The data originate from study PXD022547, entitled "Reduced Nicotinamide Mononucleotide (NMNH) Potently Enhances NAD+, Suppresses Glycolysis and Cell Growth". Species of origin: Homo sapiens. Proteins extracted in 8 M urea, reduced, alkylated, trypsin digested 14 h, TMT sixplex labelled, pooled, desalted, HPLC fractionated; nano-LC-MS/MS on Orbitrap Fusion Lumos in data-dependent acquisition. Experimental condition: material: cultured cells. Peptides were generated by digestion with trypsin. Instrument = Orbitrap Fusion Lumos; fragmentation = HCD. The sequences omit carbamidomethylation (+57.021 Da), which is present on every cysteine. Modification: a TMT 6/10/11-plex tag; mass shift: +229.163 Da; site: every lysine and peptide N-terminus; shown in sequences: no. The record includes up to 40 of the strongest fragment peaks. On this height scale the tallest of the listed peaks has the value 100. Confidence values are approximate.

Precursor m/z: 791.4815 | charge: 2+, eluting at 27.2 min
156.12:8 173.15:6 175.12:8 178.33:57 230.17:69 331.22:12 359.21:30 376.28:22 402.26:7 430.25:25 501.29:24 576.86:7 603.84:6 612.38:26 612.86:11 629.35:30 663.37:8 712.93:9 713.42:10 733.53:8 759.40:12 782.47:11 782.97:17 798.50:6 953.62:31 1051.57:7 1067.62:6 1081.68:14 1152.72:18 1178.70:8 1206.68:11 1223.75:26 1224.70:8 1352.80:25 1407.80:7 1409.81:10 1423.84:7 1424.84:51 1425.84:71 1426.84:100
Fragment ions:
cleaved tag 230.17
a1 331.22
b1 359.21
y1 376.28
a2 402.26
b2 430.25
b3 501.29
y6²⁺ 576.86
b7²⁺ 603.84
y7²⁺ 612.38
b4 629.35
y2 733.53
precursor-H2O²⁺ 782.47
precursor-NH3²⁺ 782.97
y4 953.62
y5 1081.68
y6 1152.72
y7 1223.75
Plausible peptides:
- EAAQYGKK (confidence 99%)
PTMs: only the fixed ones
Elemental formula: C63[13C]12H123N14[15N]3O19
Share of listed intensity explained: 46%
Bonds covered: 6 of 7
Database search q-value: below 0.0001
Protein match: Thioredoxin reductase 1, cytoplasmic (TXNRD1, Q16881)
Location: 180-187
Organism: Homo sapiens
Measured neutral mass: 1580.948 Da
Order not shown by the fragments: Y5-G6